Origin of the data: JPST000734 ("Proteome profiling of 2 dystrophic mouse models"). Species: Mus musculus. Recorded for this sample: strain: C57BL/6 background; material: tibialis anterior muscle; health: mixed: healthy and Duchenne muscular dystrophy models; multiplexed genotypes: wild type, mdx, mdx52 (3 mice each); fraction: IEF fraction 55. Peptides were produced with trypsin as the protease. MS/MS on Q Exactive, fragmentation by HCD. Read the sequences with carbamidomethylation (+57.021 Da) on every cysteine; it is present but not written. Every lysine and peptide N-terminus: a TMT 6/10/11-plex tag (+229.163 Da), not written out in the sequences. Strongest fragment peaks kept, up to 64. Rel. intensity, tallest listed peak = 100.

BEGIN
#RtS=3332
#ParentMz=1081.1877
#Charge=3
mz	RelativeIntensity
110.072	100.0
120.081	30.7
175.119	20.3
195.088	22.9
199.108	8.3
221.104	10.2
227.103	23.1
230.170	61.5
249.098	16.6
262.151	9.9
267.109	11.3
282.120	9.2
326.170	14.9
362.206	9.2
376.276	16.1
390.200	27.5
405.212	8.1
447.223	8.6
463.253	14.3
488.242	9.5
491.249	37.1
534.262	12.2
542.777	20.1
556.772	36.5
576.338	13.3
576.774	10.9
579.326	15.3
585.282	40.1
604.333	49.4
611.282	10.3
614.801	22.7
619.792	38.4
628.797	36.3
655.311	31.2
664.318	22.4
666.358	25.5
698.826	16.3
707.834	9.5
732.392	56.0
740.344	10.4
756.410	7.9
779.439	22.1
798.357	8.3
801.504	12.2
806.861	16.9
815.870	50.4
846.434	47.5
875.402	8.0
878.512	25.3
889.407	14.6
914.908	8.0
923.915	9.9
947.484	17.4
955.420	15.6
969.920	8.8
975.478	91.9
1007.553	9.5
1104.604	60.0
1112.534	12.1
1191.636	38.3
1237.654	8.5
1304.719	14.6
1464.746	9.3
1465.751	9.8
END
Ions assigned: y1 +R = 175.12, y2 +S = 262.15, y5 +GFI = 579.33, y6 +S = 666.36, y7 +L = 779.44, y8 +V = 878.51, y9 +E = 1007.55, y10 +P = 1104.60, y11 +S = 1191.64, y12 +L = 1304.72, y13 +C = 1464.75, b1 +C = 390.20, b2 +T = 491.25, b3 +I = 604.33, b4 +Q = 732.39, b5 +N = 846.43, b6 +E = 975.48, b7 +H = 1112.53, b7^2+ = 556.77, b8^2+ +G = 585.28, b9^2+ +S = 628.80, b10^2+ +A = 664.32, b11^2+ +S = 707.83, b13^2+ +TD = 815.87, b14^2+ +F = 889.41, b8-NH3^2+ = 576.77, b9-H2O^2+ = 619.79, b10-H2O^2+ = 655.31, b11-H2O^2+ = 698.83, b13-H2O^2+ = 806.86, a1 = 362.21, a2 = 463.25, a3 = 576.34, a6 = 947.48, int. HG = 195.09, int. PE-CO = 199.11, int. PE = 227.10, int. EH-H2O = 249.10, int. EH = 267.11, int. HGS = 282.12, int. PEV = 326.17, int. LSGF = 405.21, immonium H = 110.07, immonium F = 120.08, intact tag = 230.17, y13 M+1 = 1465.75
Candidate: CTIQNEHGSASTDFCLSPEVLSGFISR, probability 0.99
Mods: only the fixed ones | Chemical formula: C135[13C]4H218N37[15N]O47S2 | Theoretical neutral mass: 3240.5383 Da | Precursor error: +0.9 ppm | Share of listed intensity explained: 86% | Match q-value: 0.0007 | Protein match: Alpha-protein kinase 3 (Alpk3, Q924C5) | Measured neutral mass: 3240.541 Da